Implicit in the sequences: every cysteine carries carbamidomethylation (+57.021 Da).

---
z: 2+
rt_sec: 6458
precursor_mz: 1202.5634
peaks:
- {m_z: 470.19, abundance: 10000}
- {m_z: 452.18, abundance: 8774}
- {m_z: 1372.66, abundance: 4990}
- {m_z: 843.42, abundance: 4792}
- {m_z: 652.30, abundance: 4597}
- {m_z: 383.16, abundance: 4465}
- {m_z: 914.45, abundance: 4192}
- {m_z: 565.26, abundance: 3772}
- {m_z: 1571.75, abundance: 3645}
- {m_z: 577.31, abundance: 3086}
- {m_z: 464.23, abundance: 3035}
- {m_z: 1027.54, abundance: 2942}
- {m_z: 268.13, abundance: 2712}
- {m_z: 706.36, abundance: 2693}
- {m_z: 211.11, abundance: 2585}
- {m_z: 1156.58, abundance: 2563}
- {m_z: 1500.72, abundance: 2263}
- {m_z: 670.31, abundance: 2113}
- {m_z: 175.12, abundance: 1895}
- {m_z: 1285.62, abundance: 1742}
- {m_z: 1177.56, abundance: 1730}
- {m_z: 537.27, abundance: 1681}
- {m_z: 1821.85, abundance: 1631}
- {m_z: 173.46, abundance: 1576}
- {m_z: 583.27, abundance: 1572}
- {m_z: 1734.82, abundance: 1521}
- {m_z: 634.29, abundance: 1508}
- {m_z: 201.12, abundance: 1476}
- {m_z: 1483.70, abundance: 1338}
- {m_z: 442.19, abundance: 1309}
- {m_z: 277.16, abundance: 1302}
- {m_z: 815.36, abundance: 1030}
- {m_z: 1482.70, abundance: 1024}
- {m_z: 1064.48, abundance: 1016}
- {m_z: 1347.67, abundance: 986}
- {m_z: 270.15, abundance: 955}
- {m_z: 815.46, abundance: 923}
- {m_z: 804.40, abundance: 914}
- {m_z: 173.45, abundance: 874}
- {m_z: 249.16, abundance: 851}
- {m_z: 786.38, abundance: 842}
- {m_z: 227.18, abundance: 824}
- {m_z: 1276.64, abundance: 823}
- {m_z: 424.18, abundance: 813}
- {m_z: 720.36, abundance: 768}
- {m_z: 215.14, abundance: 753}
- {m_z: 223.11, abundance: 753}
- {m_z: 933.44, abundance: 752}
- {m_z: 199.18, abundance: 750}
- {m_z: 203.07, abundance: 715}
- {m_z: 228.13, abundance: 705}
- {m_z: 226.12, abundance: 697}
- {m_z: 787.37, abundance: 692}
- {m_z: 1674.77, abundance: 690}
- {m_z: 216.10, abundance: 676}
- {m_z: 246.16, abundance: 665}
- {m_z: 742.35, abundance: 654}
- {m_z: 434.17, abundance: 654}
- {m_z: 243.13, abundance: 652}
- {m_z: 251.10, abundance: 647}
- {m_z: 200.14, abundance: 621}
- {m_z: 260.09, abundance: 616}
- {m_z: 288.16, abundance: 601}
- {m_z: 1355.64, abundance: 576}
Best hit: ELGDYTNTYAVLMETANASQGR
Posterior probability: 0.90
Molecular formula: C101H158N28O38S; Calculated mass: 2403.1013 Da; Backbone bonds with an ion: 8 of 21; Protein: Succinylglutamate desuccinylase/aspartoacylase family protein (HMPREF0397_1613, D5REH8); Protein positions: 265-286; Organism: Fusobacterium nucleatum; Measured neutral mass: 2403.112 Da; Residues the ladder does not order: E1-L2, G3-Y9, T15-G21
Peak identities: [(175.12, "y1"), (215.14, "a2"), (243.13, "b2"), (787.37, "y8-NH3"), (804.40, "y8"), (933.44, "y9"), (1064.48, "y10"), (1177.56, "y11"), (1276.64, "y12"), (1347.67, "y13")]

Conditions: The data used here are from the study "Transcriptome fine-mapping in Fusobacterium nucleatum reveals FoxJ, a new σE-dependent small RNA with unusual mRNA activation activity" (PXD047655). organism=Fusobacterium nucleatum subsp. nucleatum ATCC 23726. Sample conditions: strain: ATCC 23726; material: cells; genome: NZ_CP028109.1. Protease: trypsin. Which instrument and fragmentation? Orbitrap Fusion and HCD.